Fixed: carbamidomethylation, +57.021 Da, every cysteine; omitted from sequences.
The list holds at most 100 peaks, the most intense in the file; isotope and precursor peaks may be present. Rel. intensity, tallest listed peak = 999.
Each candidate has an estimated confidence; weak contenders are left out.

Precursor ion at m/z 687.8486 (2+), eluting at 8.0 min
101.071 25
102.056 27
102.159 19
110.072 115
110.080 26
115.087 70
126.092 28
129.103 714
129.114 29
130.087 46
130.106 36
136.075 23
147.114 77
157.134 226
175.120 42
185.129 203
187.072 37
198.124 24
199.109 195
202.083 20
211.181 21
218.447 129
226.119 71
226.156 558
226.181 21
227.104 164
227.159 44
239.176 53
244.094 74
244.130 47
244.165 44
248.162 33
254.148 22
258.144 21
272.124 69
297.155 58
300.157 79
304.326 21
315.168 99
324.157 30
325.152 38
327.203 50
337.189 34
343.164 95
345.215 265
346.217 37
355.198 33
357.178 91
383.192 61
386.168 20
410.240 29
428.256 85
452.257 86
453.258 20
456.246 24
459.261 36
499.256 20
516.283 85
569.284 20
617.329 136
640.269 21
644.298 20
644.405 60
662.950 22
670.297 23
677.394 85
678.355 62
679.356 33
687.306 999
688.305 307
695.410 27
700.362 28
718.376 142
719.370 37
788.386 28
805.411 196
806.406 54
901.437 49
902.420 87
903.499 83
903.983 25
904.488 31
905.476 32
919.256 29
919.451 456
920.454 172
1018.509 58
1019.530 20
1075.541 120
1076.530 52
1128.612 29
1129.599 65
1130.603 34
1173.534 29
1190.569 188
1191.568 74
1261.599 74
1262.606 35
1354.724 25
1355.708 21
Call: IADGVNSTTGNPTK - very high, 99%
Modified residues: none; Calculated mass: 1373.6787 Da; Error: +2.9 ppm; Explained intensity: 49%; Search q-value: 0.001; Order taken from the database: none
Assignments: 129.10 is y1-H2O | 130.09 is y1-NH3 | 130.11 is y1-H2O+i | 147.11 is y1 | 157.13 is a2 | 185.13 is b2 | 244.09 is internal-ADG | 248.16 is y2 | 272.12 is internal-DGV | 300.16 is b3 | 327.20 is y3-H2O | 343.16 is internal-ADGV | 345.22 is y3 | 346.22 is y3+i | 357.18 is b4 | 386.17 is internal-DGVN | 428.26 is a5 | 456.25 is b5 | 459.26 is y4 | 499.26 is y5-NH3 | 516.28 is y5 | 617.33 is y6 | 700.36 is y7-H2O | 718.38 is y7 | 719.37 is y7+i | 788.39 is y8-NH3 | 805.41 is y8 | 806.41 is y8+i | 901.44 is y9-H2O | 902.42 is y9-NH3 | 919.45 is y9 | 920.45 is y9+i | 1075.54 is y11 | 1076.53 is y11+i | 1173.53 is y12-NH3 | 1190.57 is y12 | 1191.57 is y12+i | 1261.60 is y13 | 1262.61 is y13+i

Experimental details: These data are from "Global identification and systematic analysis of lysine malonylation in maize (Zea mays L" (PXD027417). Sample origin: Zea mays. Experimental condition: strain: Qingnong-11; material: young leaves; time: four-leaf stage; setting: greenhouse, 25 °C; extract: anti-malonyllysine antibody enrichment of tryptic peptides. For digestion, trypsin was used. Instrument and fragmentation method: Q Exactive Plus, HCD.